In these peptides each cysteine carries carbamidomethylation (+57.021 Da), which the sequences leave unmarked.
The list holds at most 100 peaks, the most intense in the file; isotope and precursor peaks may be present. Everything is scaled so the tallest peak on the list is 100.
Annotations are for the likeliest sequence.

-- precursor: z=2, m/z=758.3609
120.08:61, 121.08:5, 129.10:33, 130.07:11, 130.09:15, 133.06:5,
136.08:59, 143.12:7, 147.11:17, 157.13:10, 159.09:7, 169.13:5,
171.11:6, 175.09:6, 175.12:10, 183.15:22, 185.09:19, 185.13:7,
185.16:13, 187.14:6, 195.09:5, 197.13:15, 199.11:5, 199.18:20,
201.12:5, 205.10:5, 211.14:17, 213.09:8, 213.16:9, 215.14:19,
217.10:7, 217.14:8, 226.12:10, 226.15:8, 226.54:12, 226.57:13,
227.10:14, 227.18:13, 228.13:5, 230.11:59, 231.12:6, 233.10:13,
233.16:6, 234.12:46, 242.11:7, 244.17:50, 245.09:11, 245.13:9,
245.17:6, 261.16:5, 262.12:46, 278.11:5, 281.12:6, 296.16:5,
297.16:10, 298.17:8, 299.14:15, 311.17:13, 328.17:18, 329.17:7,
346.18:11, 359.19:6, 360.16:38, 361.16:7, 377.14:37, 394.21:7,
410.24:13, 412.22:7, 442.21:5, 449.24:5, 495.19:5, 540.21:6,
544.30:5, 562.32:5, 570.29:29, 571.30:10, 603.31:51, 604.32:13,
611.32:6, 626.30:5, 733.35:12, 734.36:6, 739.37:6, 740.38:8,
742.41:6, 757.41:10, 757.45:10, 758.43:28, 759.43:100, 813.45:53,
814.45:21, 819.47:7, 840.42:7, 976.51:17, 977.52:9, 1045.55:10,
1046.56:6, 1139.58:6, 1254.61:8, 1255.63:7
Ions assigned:
y1 +K 147.11
y2 +P 244.17
y3 +D 359.19
y5 +PF 603.31
y7 +PL 813.45
y8 +Y 976.51
y9 +Y 1139.58
y9++ 570.29
y10 +D 1254.61
b2 +NF 262.12
b3 +D 377.14
b4 +Y 540.21
y1-H2O 129.10
y1-NH3 130.09
y2-H2O 226.15
b2-NH3 245.09
a2 234.12
internal PL-CO 183.15
internal DP-CO 185.09
internal PL 211.14
internal DP 213.09
internal PFD 360.16
imm F 120.08
imm Y 136.08
imm F 13C 121.08
y2 13C 245.17
internal PFD 13C 361.16
y5 13C 604.32
y7 13C 814.45
y8 13C 977.52
Assignment: NFDYYPLPFDPK 99%
PTMs: none | Formula: C75H98N14O20 | Precursor mass error: -0.6 ppm | Share of listed intensity explained: 49% | Bond coverage: 8 of 11 | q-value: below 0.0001 | Protein: ABC-type sugar transport system, periplasmic component (Ferpe_0448, H9UAP5) | Residues: 283-294 | Cleavage: one end was not made by the enzyme

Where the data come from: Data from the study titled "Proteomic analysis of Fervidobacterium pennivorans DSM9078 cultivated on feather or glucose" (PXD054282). The sample is from Fervidobacterium pennivorans DSM 9078. Sample details: strain: DSM 9078; genome: CP003260. The protein sample was treated with trypsin for digestion. Mass spectrometer: Orbitrap Exploris 480.